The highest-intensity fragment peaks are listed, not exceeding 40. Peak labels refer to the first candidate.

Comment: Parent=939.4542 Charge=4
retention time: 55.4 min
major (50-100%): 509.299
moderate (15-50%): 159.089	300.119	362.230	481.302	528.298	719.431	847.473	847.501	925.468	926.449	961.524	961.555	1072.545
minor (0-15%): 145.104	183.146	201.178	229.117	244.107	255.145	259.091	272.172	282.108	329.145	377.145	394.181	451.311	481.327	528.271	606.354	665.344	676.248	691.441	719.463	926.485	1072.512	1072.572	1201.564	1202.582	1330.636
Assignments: 272.172 (y2+ +PR); 528.298 (y6+); 665.344 (y7+ +H); 925.468 (y9+ +PY); 1072.545 (y10+ +F); 1201.564 (y11+ +E); 1330.636 (y12+ +E); 362.230 (b1+ +[+304.2054]-G); 509.299 (b2+ +F); 606.354 (b3+ +P); 719.431 (b4+ +I); 847.501 (b5+ +Q); 961.555 (b6+ +N); 255.145 (y2-NH3+); 481.302 (a2+); 691.441 (a4+); 229.117 (internal-VE); 244.107 (internal-GW); 259.091 (internal-EE); 282.108 (internal-PSD-H2O); 300.119 (internal-PSD); 329.145 (internal-NDV); 377.145 (internal-DFN); 159.089 (Imm-W)
Candidate: [+304.2054]-GFPIQNPSDFNDVVEAFGWEEFPYHGGAAPR
Reliability: 90%
Runners-up: none
Theoretical neutral mass: 3753.7795 Da
Mass error: +2.2 ppm
Matched intensity: 74%
Bonds covered: 13 of 30
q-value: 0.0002
Observed mass: 3753.788 Da
Order taken from the database: P7-W19, P23-Y24, G26-A29, P30-R31

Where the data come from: The sample analysed here came from Arachis hypogaea. Experimental condition: run type: fraction series; material: shell; extract: high-pH reversed-phase peptide fraction; itraq channels: mixed treatment conditions. Proteolysis was carried out with trypsin. What were the spectra measured on? TripleTOF 5600.